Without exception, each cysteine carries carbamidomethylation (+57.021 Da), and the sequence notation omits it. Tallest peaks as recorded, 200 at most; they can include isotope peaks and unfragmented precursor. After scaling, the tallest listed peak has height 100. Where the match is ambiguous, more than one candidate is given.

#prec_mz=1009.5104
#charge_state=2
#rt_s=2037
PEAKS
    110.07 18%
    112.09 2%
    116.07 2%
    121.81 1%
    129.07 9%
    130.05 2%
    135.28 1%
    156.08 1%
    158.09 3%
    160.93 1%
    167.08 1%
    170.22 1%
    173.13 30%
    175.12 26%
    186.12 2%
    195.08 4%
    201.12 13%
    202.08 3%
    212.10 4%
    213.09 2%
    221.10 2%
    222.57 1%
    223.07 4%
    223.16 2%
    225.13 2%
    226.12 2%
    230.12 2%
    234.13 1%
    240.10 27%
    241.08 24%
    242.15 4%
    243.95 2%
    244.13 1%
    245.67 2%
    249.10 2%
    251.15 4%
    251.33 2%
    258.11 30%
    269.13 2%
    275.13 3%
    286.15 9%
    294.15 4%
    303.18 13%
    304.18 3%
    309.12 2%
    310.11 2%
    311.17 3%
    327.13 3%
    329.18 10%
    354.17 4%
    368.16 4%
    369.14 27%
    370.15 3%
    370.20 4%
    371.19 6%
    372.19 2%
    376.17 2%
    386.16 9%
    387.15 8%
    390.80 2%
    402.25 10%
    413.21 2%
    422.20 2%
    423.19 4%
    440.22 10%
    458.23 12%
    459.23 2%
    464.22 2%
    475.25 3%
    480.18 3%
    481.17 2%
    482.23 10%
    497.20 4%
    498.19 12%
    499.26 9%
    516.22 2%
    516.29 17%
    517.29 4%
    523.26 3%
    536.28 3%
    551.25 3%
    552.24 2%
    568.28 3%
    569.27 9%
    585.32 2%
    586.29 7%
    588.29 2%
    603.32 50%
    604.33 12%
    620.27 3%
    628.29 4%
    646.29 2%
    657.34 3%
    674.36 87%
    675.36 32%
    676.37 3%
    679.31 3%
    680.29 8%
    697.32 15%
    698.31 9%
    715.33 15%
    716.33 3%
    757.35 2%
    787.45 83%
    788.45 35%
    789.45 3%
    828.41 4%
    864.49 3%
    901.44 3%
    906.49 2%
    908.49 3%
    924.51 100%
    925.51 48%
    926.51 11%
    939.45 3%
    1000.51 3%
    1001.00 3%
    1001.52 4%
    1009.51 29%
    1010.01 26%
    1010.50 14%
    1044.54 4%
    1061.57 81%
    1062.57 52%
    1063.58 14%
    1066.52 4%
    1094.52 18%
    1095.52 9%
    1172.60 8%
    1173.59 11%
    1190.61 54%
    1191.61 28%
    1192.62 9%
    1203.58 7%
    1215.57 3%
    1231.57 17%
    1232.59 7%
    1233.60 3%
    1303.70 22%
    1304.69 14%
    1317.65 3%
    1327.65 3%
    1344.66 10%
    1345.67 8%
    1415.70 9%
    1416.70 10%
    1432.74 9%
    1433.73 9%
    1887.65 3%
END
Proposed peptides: {"SLQEQEIEHHLASNVQR": 0.99}
Molecular formula: C84H136N28O30; Intensity explained: 84%; Backbone bonds with an ion: 15 of 16; From protein: Coiled-coil domain-containing protein 50 (CCDC50, Q8IVM0); Organism: Homo sapiens; Residues the ladder does not order: S1-L2
Explained peaks: 175.12 y1, 303.18 y2, 402.25 y3, 516.29 y4, 603.32 y5, 674.36 y6, 787.45 y7, 924.51 y8, 1061.57 y9, 1190.61 y10, 1303.70 y11, 1432.74 y12, 201.12 b2, 329.18 b3, 458.23 b4, 586.29 b5, 715.33 b6, 828.41 b7, 1094.52 b9, 1231.57 b10, 1344.66 b11, 1415.70 b12, 158.09 y1-NH3, 286.15 y2-NH3, 499.26 y4-NH3, 585.32 y5-H2O, 657.34 y6-NH3, 906.49 y8-H2O, 1044.54 y9-NH3, 1172.60 y10-H2O, 1173.59 y10-NH3, 311.17 b3-H2O, 440.22 b4-H2O, 568.28 b5-H2O, 569.27 b5-NH3, 697.32 b6-H2O, 939.45 b8-H2O, 173.13 a2, 1203.58 a10, 1000.51 parent-H2O²⁺, 1009.51 parent²⁺, 202.08 SN internal, 223.16 HL-CO internal, 230.12 QE-CO internal, 240.10 QE-H2O internal, 242.15 LQ internal, 251.15 HL internal, 258.11 QE internal, 275.13 HH internal, 369.14 EQE-H2O internal, 371.19 LQE internal, 372.19 ASNV internal, 387.15 EQE internal, 110.07 imm. H, 112.09 imm. R-NH3, 304.18 y2 isotope, 370.15 EQE-H2O internal isotope, 459.23 b4 isotope, 517.29 y4 isotope, 604.33 y5 isotope, 675.36 y6 isotope, 676.37 y6 2nd isotope, 716.33 b6 isotope, 788.45 y7 isotope, 789.45 y7 2nd isotope, 925.51 y8 isotope, 926.51 y8 2nd isotope, 1001.00 parent-H2O²⁺ isotope, 1010.01 parent²⁺ isotope, 1062.57 y9 isotope, 1063.58 y9 2nd isotope, 1095.52 b9 isotope, 1191.61 y10 isotope, 1192.62 y10 2nd isotope, 1304.69 y11 isotope, 1345.67 b11 isotope, 1416.70 b12 isotope, 1433.73 y12 isotope

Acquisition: The sample was sourced from Homo sapiens. Fragmentation type: HCD.